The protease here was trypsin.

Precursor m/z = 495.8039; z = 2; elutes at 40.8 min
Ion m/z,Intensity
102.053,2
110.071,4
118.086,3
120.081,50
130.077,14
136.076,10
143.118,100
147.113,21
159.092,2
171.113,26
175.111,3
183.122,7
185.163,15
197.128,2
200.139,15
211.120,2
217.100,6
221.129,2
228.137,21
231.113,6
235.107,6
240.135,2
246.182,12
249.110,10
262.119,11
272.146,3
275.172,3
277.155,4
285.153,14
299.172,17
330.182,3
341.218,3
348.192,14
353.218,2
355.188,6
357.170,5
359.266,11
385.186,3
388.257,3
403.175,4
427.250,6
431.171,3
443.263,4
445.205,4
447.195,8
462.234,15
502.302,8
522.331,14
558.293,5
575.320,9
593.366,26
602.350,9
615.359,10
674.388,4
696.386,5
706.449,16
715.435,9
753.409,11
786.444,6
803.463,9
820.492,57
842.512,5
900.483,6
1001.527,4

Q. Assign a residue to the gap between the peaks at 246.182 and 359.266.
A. Delta = 113.084; match: leucine or isoleucine (L/I) (residue mass 113.084).

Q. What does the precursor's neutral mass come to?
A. In daltons, 989.593, from (m/z − 1.00728) × 2.

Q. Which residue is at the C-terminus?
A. Lysine, symbol K.

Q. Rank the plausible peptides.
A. {"AVNLAYLVK": "probable, 90%", "AVNIAYLVK": "outside chance, 10%"}
I/L variants: identical fragment masses.

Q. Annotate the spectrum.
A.
immonium Y	136.076
a2	143.118
y1	147.113
b2	171.113
int. AY	235.107
y2	246.182
int. YL	277.155
b3	285.153
int. NLA	299.172
int. LAY	348.192
y3	359.266
int. NLAY	462.234
y4	522.331
y5	593.366
y6	706.449
y7-NH3	803.463
y7	820.492

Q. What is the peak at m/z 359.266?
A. Ion y3 is the peak at m/z 359.266: the last 3 residues (LVK), charge 1+.

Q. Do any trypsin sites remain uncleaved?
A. No missed sites.

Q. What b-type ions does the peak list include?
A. b2 and b3.

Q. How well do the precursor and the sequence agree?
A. The m/z calculates to 495.8028, so the error is +2.3 ppm.